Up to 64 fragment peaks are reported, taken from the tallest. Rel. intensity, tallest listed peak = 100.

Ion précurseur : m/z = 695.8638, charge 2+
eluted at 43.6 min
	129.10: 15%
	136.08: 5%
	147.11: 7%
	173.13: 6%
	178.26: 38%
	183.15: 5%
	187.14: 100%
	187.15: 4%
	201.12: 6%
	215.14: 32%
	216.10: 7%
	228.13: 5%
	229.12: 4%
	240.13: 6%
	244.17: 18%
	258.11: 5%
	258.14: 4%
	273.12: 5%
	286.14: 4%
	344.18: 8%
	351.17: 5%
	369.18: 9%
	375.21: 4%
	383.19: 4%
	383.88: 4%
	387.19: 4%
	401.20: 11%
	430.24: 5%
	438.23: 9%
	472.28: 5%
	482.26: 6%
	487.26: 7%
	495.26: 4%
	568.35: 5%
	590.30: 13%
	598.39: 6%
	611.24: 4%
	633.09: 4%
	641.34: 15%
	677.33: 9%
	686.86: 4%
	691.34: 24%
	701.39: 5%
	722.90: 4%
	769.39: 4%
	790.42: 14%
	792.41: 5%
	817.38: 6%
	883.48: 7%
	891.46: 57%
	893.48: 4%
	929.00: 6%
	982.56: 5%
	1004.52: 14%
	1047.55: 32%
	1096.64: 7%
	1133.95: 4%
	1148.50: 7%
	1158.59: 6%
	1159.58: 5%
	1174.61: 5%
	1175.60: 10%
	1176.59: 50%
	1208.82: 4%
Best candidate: TIEGVTVTSQMPK
Confidence: 0.99
PTMs: none
Precursor error: -3.1 ppm
Explained intensity: 62%
Bonds covered: 10 of 12
From protein: AP-3 complex subunit mu-2 (AP3M2, A0A096N1P7)
Residues: 304-316
Precursor neutral mass: 1389.713 Da
Peak assignments: 129.10: y1-H2O; 147.11: y1; 173.13: int VT-CO; 187.14: a2; 201.12: int VT; 215.14: b2; 216.10: int SQ; 240.13: int GVT-H2O; 244.17: y2; 258.14: int GVT; 286.14: int EGV; 344.18: b3; 375.21: y3; 383.19: b4-H2O; 387.19: int EGVT; 401.20: b4; 482.26: b5-H2O; 590.30: y5; 686.86: parent-H2O++; 691.34: y6; 790.42: y7; 891.46: y8; 1047.55: y10; 1176.59: y11

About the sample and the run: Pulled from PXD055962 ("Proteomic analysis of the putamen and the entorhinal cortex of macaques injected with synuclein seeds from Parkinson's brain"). Sample details: organism: Papio (baboon). Protein cleavage by trypsin. Fragment spectra were generated by HCD and measured on Orbitrap Fusion Lumos.